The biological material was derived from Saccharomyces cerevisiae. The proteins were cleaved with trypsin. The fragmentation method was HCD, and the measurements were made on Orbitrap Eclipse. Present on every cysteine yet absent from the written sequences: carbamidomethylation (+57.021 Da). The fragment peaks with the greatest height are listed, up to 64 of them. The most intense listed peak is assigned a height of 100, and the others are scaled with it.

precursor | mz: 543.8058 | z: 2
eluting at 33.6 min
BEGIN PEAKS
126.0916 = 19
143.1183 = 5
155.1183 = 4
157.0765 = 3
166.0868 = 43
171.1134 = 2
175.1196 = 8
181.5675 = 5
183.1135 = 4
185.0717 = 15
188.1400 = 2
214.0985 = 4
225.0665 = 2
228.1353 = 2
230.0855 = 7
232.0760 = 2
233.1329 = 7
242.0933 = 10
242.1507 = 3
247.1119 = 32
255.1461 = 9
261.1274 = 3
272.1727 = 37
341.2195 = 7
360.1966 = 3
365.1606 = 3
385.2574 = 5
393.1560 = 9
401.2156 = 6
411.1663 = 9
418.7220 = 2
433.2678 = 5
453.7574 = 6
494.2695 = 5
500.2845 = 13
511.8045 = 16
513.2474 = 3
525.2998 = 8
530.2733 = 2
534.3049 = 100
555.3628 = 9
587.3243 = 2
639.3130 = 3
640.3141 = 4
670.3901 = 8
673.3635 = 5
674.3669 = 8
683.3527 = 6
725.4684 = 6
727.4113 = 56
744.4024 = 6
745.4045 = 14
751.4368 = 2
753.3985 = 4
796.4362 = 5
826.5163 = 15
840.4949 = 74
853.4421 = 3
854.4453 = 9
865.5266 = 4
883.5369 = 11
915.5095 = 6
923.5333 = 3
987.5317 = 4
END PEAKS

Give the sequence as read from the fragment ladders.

The neutral mass calculated from the precursor m/z 543.8058 and charge 2+ is 1085.597 Da.

y ions read from the C-terminal end; the starting point is water plus a proton (19.018):
y1 175.1196: +156.1018 = R
y2 272.1727: +97.0531 = P
y3 401.2156: +129.0429 = E
y4 500.2845: +99.0689 = V
y ion 670.3901: +170.1056 = possibly A + V, or G + L/I
y ion 727.4113: +57.0212 = G
y ion 840.4949: +113.0836 = L/I
y ion 987.5317: +147.0368 = M(+15.99)
The last y ion falls 99.07 short of MH+, which corresponds to V

b ions in order from the N-terminus, measured from a proton (1.007):
b2 247.1119: +246.1046 = possibly M(+15.99) + V
b3 360.1966: +113.0847 = L/I
b5 587.3243: +227.1277 = possibly A + R, or L/I + N, or Q + V

From these steps alone: VM[Oxidation]LG<170.1056>VEPR. Leu and Ile weigh the same, so both are written L.

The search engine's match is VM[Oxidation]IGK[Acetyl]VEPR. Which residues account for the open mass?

- K[Acetyl]: calculated 170.106, observed 170.1056
Calculated mass 1085.590 Da; observed 1085.597 Da.

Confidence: 99%
Identified fragments:
* 126.0916 = Imm-K(ac)-17
* 143.1183 = Imm-K(ac)
* 175.1196 = y1
* 183.1135 = b2-64
* 247.1119 = b2
* 255.1461 = y2-17
* 272.1727 = y2
* 341.2195 = IGK[Acetyl] internal
* 360.1966 = b3
* 401.2156 = y3
* 494.2695 = y8^2
* 500.2845 = y4
* 511.8045 = prec-64^2
* 587.3243 = b5
* 670.3901 = y5
* 727.4113 = y6
* 751.4368 = b7-64
* 840.4949 = y7
* 923.5333 = y8-64
* 987.5317 = y8